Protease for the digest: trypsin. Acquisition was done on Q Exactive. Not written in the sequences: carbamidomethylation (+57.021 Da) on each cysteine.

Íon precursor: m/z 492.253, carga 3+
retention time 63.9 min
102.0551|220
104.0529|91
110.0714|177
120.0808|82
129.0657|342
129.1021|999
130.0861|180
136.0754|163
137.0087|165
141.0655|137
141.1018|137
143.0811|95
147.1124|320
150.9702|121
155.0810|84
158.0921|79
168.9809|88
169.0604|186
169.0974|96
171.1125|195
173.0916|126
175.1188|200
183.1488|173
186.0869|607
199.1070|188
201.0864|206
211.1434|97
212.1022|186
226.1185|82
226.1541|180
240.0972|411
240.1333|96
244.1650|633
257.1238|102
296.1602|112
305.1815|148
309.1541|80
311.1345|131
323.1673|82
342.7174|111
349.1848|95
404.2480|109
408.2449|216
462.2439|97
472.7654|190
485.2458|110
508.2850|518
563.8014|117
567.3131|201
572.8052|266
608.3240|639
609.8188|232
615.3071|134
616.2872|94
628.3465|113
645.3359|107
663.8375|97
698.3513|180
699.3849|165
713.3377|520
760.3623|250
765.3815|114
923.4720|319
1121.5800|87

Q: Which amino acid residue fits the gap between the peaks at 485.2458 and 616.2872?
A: gap=131.0414; residue=methionine (M); residue mass=131.0405

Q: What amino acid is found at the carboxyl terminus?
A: Lysine, symbol K.

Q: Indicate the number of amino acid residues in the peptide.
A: 14 residues in total.

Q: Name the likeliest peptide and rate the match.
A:
  ANAPPTPLPMHSNK	near certain

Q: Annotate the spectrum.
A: imm M 104.0529 | imm H 110.0714 | y(1)-H2O 129.1021 | y(1)-NH3 130.0861 | y(1) 147.1124 | a(2) 158.0921 | b(2)-NH3 169.0604 | b(2) 186.0869 | b(3)-NH3 240.0972 | b(3) 257.1238 | PPT internal 296.1602 | y(8)^2 462.2439 | y(4) 485.2458 | y(11)^2 609.8188 | y(5) 616.2872 | y(12)^2 645.3359 | y(6) 713.3377 | y(8) 923.4720 | y(10) 1121.5800

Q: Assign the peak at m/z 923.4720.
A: Ion y(8) is the peak at m/z 923.4720: the last 8 residues (PLPMHSNK), charge 1+.

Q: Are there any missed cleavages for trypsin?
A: None.

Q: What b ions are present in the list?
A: b2 and b3.